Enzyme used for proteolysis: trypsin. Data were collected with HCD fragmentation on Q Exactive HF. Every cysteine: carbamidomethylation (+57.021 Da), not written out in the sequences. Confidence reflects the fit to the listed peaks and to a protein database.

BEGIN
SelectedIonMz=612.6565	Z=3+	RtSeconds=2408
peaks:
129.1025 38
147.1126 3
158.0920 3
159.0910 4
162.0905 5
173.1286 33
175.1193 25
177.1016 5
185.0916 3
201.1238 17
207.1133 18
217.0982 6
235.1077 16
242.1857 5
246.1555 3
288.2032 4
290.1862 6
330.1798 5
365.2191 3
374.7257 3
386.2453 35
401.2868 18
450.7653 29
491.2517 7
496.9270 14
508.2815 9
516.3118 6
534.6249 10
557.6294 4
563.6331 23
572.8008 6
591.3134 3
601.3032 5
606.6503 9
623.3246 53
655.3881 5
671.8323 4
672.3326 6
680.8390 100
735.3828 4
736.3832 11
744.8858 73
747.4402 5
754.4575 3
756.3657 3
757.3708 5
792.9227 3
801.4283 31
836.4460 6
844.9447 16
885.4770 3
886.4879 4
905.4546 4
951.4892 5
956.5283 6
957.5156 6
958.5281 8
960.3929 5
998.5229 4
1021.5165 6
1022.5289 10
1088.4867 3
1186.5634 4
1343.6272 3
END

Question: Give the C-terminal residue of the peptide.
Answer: R = arginine.

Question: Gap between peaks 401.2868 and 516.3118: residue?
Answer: The gap comes to 115.0250. The residue that fits is aspartate (D), residue mass 115.0269.

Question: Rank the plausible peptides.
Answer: FSLKDTEDEVRDIIR
Assignment confidence: almost certain
Competing matches: none found

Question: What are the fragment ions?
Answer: 175.1193 -> y(1) +R, 288.2032 -> y(2) +I, 401.2868 -> y(3) +I, 516.3118 -> y(4) +D, 386.2453 -> y(6)++ +VR, 450.7653 -> y(7)++ +E, 508.2815 -> y(8)++ +D, 572.8008 -> y(9)++ +E, 623.3246 -> y(10)++ +T, 680.8390 -> y(11)++ +D, 744.8858 -> y(12)++ +K, 496.9270 -> y(12)+++, 801.4283 -> y(13)++ +L, 534.6249 -> y(13)+++, 844.9447 -> y(14)++ +S, 563.6331 -> y(14)+++, 235.1077 -> b(2) +FS, 591.3134 -> b(5) +LKD, 158.0920 -> y(1)-NH3, 655.3881 -> y(5)-NH3, 754.4575 -> y(6)-NH3, 998.5229 -> y(8)-NH3, 671.8323 -> y(11)-H2O++, 217.0982 -> b(2)-H2O, 330.1798 -> b(3)-H2O, 207.1133 -> a(2), 606.6503 -> p-H2O+++, 173.1286 -> SL-CO internal, 201.1238 -> SL internal, 242.1857 -> LK internal, 672.3326 -> y(11)-H2O++ iso1